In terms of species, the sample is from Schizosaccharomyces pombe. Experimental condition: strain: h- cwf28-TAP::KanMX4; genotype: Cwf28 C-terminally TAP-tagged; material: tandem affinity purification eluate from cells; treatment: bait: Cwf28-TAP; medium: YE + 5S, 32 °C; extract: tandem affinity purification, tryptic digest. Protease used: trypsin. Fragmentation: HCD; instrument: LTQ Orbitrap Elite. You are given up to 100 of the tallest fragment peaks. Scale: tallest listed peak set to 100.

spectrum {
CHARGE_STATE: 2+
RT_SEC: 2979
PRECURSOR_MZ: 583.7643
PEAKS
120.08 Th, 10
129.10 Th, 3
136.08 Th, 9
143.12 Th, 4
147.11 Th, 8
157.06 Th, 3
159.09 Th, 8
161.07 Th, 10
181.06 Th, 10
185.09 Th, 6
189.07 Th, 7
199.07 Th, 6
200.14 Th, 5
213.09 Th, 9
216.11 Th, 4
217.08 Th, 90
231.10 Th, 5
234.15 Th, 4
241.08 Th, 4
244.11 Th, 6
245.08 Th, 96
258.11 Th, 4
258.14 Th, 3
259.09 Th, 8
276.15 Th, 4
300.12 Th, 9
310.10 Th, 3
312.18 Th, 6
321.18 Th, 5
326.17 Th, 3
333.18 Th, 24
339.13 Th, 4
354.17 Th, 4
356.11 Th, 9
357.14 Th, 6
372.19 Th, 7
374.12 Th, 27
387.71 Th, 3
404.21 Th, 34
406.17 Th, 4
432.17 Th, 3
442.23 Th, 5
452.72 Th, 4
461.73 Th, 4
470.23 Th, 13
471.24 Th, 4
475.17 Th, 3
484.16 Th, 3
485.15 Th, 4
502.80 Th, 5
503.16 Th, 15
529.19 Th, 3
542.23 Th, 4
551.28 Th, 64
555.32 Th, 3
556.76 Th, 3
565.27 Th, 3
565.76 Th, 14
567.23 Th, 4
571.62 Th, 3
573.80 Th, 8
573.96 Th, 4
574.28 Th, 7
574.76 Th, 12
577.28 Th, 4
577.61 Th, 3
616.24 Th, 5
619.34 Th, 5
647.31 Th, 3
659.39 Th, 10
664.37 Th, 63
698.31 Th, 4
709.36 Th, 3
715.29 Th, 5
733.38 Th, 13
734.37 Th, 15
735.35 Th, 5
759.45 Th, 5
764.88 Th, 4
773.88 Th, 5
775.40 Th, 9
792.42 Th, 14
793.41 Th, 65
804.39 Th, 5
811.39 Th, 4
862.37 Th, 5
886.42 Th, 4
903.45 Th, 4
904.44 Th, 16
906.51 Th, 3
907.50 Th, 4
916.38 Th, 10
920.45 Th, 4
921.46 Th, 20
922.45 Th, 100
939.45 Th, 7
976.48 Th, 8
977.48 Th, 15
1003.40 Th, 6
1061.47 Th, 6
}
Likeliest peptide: DEEQ(+0.98)LFAGEK
Assignment confidence: very strong, 99%
Alternatives: none close
Theoretical neutral mass: 1165.5139 Da; Error: +0.1 ppm; Protein's organism: Schizosaccharomyces pombe
Fragment matches:
120.08 → imm F
129.10 → y(1)-H2O
147.11 → y(1)
217.08 → a(2)
231.10 → int. EE-CO
241.08 → int. EE-H2O
245.08 → b(2)
258.11 → int. AGE
258.14 → y(2)-H2O
259.09 → int. EE
276.15 → y(2)
333.18 → y(3)
356.11 → b(3)-H2O
374.12 → b(3)
404.21 → y(4)
452.72 → y(8)-H2O^2
461.73 → y(8)^2
475.17 → a(4)
485.15 → b(4)-H2O
503.16 → b(4)
551.28 → y(5)
574.76 → prec-H2O^2
616.24 → b(5)
664.37 → y(6)
775.40 → y(7)-H2O
793.41 → y(7)
904.44 → y(8)-H2O
922.45 → y(8)